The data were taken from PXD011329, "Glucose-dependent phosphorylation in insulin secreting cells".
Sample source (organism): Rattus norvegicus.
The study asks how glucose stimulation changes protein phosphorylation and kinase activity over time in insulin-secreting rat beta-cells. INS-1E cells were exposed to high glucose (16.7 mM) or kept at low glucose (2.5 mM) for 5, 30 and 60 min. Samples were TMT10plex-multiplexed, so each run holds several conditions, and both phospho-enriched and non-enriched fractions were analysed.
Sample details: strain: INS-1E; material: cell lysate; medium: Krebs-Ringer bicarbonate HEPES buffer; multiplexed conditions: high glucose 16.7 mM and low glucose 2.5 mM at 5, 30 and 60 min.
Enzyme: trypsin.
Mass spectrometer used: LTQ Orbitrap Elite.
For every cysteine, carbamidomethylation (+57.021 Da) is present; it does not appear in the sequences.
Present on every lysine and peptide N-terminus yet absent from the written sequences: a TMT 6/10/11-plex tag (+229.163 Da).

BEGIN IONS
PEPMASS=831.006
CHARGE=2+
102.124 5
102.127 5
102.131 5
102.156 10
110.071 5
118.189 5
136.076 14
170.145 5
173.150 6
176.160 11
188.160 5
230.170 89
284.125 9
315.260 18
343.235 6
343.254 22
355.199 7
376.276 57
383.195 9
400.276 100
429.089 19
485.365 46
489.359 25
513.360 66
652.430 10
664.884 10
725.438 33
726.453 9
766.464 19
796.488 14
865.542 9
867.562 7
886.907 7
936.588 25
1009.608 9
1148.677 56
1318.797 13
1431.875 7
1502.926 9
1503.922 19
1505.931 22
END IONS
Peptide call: LGIPDAVNYIK
ID confidence: firm, 99%
Chemical formula: C72[13C]8H131N15[15N]2O20; Calculated monoisotopic mass: 1659.9965 Da; Bond coverage: 9 of 10; Source protein: E3 UFM1-protein ligase 1 (Ufl1, B2GV24); Observed mass: 1659.997 Da
Explained peaks: Imm-Y 136.076 | intact tag 230.170 | internal PDA 284.125 | a1 315.260 | b1 343.254 | y1 376.276 | internal GIPD 383.195 | b2 400.276 | a3 485.365 | y2 489.359 | b3 513.360 | y3 652.430 | b5 725.438 | y4 766.464 | y5 865.542